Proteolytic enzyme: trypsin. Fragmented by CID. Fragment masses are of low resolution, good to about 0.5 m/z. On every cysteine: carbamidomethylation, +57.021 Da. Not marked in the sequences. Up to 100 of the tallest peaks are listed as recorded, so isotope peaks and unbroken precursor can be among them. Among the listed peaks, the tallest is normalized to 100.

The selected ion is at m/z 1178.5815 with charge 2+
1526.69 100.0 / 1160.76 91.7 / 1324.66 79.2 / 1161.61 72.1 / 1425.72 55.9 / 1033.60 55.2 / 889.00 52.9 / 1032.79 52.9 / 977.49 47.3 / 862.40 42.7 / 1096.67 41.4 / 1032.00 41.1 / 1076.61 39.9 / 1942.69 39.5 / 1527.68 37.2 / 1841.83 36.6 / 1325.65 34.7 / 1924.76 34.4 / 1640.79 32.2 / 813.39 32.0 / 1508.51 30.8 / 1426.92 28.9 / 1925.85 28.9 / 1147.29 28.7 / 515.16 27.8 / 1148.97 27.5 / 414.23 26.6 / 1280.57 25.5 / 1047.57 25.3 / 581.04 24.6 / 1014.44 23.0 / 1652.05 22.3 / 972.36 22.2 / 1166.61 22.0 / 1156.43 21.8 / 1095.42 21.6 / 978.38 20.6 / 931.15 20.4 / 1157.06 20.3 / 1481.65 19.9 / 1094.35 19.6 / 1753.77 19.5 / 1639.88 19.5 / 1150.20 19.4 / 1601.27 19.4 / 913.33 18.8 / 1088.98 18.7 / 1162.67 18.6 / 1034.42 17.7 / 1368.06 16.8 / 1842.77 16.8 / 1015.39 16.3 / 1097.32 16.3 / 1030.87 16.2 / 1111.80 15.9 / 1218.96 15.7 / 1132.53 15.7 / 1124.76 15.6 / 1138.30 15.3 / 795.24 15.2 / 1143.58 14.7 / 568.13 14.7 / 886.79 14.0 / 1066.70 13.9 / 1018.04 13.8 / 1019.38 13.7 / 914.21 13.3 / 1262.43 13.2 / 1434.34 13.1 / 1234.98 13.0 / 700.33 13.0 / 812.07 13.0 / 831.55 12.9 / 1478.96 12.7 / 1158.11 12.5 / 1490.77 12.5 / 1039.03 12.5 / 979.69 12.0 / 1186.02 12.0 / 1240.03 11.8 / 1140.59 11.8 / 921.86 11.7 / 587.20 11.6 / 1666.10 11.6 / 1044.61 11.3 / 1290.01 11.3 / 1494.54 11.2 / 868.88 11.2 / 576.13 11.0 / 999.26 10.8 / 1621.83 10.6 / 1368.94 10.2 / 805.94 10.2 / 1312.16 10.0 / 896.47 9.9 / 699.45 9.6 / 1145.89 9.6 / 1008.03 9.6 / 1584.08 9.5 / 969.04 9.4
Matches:
#1 ANSESDLLTTFTVDEFATPGLK: high, 90%
Modifications: none | Chemical formula: C104H162N24O38 | Monoisotopic mass: 2355.1482 Da | Matched intensity: 37% | Backbone bonds with an ion: 9 of 21 | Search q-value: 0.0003 | Observed mass: 2355.148 Da | Residues whose order the peaks leave open: A1-L7, F11-T12, E15-A17, P19-K22
Ions assigned:
y4 414.23
y5 515.16
a6 576.13
b6-NH3 587.20
b7-NH3 700.33
b8-NH3 813.39
y8 862.40
b9-H2O 913.33
b9-H2O 13C 914.21
y9 977.49
y9 13C 978.38
b10-H2O 1014.44
y10 1076.61
b12-H2O 1262.43
b12 1280.57
y12 1324.66
y12 13C 1325.65
y13 1425.72
y13 13C 1426.92
b14 1494.54
y14 1526.69
y14 13C 1527.68
y15-H2O 1621.83
y15 1639.88
b16-NH3 1753.77
b17 1841.83
b17 13C 1842.77
b18 1942.69